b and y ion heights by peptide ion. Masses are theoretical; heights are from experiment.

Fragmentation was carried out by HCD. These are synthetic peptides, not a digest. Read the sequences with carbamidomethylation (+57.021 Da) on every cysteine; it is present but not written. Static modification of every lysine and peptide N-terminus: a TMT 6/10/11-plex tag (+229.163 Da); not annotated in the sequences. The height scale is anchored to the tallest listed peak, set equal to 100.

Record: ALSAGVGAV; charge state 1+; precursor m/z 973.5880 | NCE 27
246.145 1 <y3>
301.207 16 <b1>
414.291 36 <b2>
473.272 2 <y6>
501.323 37 <b3>
560.304 3 <y7>
572.361 46 <b4>
629.382 44 <b5>
673.388 4 <y8>
728.450 100 <b6>
785.472 36 <b7>
856.509 59 <b8>

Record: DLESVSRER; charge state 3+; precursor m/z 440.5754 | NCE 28
175.119 27 <y1>
274.151 4 <y4 2+>
304.162 4 <y2>
323.685 2 <y5 2+>
345.197 14 <b1>
367.201 100 <y6 2+>
458.281 10 <b2>
488.265 23 <y8 2+>
508.782 5 <b7 2+>
547.295 3 <y4>
573.304 18 <b8 2+>
587.324 20 <b3>
674.356 9 <b4>

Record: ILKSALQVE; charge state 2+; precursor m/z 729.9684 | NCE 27
148.060 2 <y1>
247.129 3 <y2>
343.254 8 <b1>
375.187 3 <y3>
450.818 3 <b4 2+>
456.338 3 <b2>
486.336 10 <b5 2+>
488.271 2 <y4>
542.878 20 <b6 2+>
606.908 94 <b7 2+>
656.442 100 <b8 2+>
813.596 4 <b3>
900.628 2 <b4>
971.665 6 <b5>
1003.599 4 <y7>
1084.749 11 <b6>
1116.683 10 <y8>
1212.808 3 <b7>